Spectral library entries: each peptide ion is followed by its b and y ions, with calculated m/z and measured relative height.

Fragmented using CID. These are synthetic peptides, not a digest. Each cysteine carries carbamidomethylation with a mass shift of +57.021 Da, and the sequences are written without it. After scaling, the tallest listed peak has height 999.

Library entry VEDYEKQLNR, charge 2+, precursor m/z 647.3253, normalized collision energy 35
[229.118,60] (b(2))
[289.162,70] (y(2))
[329.703,30] (y(5)++)
[344.145,160] (b(3))
[394.225,20] (y(6)++)
[402.246,180] (y(3))
[475.756,370] (y(7)++)
[507.209,40] (b(4))
[530.305,410] (y(4))
[533.270,999] (y(8)++)
[597.791,290] (y(9)++)
[636.251,100] (b(5))
[658.399,380] (y(5))
[764.346,30] (b(6))
[787.442,300] (y(6))
[892.405,90] (b(7))
[950.505,170] (y(7))
[1005.489,50] (b(8))
[1065.532,260] (y(8))
[1119.532,30] (b(9))

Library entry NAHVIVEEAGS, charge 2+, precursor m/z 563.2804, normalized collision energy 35
[163.071,20] (y(2))
[234.108,40] (y(3))
[363.151,80] (y(4))
[382.208,20] (b(7)++)
[422.215,60] (b(4))
[446.730,110] (b(8)++)
[470.740,20] (y(9)++)
[482.248,460] (b(9)++)
[492.194,170] (y(5))
[506.259,20] (y(10)++)
[510.759,999] (b(10)++)
[535.299,270] (b(5))
[591.262,100] (y(6))
[634.367,290] (b(6))
[704.346,70] (y(7))
[763.410,220] (b(7))
[803.415,20] (y(8))
[892.452,320] (b(8))
[963.489,350] (b(9))
[1020.511,30] (b(10))

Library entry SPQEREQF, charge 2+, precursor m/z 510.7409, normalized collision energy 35
[166.086,140] (y(1))
[185.092,120] (b(2))
[294.145,60] (y(2))
[313.151,60] (b(3))
[364.172,70] (b(6)++)
[418.698,669] (y(6)++)
[423.187,30] (y(3))
[428.201,769] (b(7)++)
[442.193,110] (b(4))
[467.225,999] (y(7)++)
[579.289,250] (y(4))
[598.294,160] (b(5))
[708.331,440] (y(5))
[727.337,230] (b(6))
[836.390,410] (y(6))
[855.396,290] (b(7))

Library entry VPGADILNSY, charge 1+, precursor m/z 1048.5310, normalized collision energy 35
[325.187,30] (b(4))
[383.156,40] (y(3))
[440.214,290] (b(5))
[496.240,50] (y(4))
[553.298,529] (b(6))
[609.324,50] (y(5))
[666.382,789] (b(7))
[724.351,20] (y(6))
[780.425,999] (b(8))
[795.388,10] (y(7))
[852.410,80] (y(8))
[867.457,789] (b(9))
[949.463,849] (y(9))

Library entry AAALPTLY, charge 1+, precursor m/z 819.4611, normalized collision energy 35
[295.165,50] (y(2))
[327.203,30] (b(4))
[424.255,10] (b(5))
[493.266,999] (y(4))
[525.303,200] (b(6))
[606.350,100] (y(5))
[638.387,789] (b(7))
[677.387,30] (y(6))

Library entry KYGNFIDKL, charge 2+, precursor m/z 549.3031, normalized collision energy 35
[244.658,20] (y(4)++)
[260.197,270] (y(2))
[292.166,90] (b(2))
[349.187,30] (b(3))
[375.224,210] (y(3))
[419.708,10] (b(7)++)
[463.230,30] (b(4))
[483.756,110] (b(8)++)
[485.256,60] (y(8)++)
[488.308,80] (y(4))
[610.298,120] (b(5))
[635.376,70] (y(5))
[723.382,619] (b(6))
[749.419,40] (y(6))
[806.441,500] (y(7))
[838.409,999] (b(7))
[966.504,200] (b(8))
[969.504,859] (y(8))

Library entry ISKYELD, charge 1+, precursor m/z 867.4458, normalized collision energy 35
[329.218,50] (b(3))
[492.282,180] (b(4))
[539.235,20] (y(4))
[621.324,330] (b(5))
[667.330,160] (y(5))
[734.408,999] (b(6))
[754.362,80] (y(6))

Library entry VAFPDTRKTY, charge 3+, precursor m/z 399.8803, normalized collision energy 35
[171.113,90] (b(2))
[182.081,10] (y(1))
[318.181,50] (b(3))
[334.690,549] (y(5)++)
[440.730,90] (y(7)++)
[514.264,999] (y(8)++)
[530.261,100] (b(5))
[549.783,350] (y(9)++)

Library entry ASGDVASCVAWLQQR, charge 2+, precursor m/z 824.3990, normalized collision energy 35
[303.178,100] (y(2))
[331.125,40] (b(4))
[430.193,90] (b(5))
[431.236,450] (y(3))
[501.230,100] (b(6))
[530.771,10] (y(8)++)
[544.320,839] (y(4))
[574.287,10] (y(9)++)
[588.262,80] (b(7))
[609.806,10] (y(10)++)
[659.340,70] (y(11)++)
[716.854,40] (y(12)++)
[730.399,999] (y(5))
[745.364,70] (y(13)++)
[748.293,100] (b(8))
[788.880,60] (y(14)++)
[801.437,779] (y(6))
[847.361,200] (b(9))
[900.505,410] (y(7))
[918.399,370] (b(10))
[1060.536,310] (y(8))
[1104.478,430] (b(11))
[1147.568,519] (y(9))
[1217.562,330] (b(12))
[1218.605,549] (y(10))
[1317.673,50] (y(11))
[1345.620,130] (b(13))
[1473.679,90] (b(14))

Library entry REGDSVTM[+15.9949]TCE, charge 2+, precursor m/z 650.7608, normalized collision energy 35
[273.119,20] (b(5)++)
[286.151,30] (b(2))
[308.091,350] (y(2))
[409.139,629] (y(3))
[446.695,20] (b(8)++)
[458.199,180] (b(4))
[497.219,260] (b(9)++)
[545.231,210] (b(5))
[556.174,320] (y(4))
[577.234,769] (b(10)++)
[644.300,430] (b(6))
[657.222,60] (y(5))
[745.348,470] (b(7))
[756.290,60] (y(6))
[843.322,150] (y(7))
[892.383,999] (b(8))
[993.431,679] (b(9))
[1015.371,50] (y(9))
[1153.461,120] (b(10))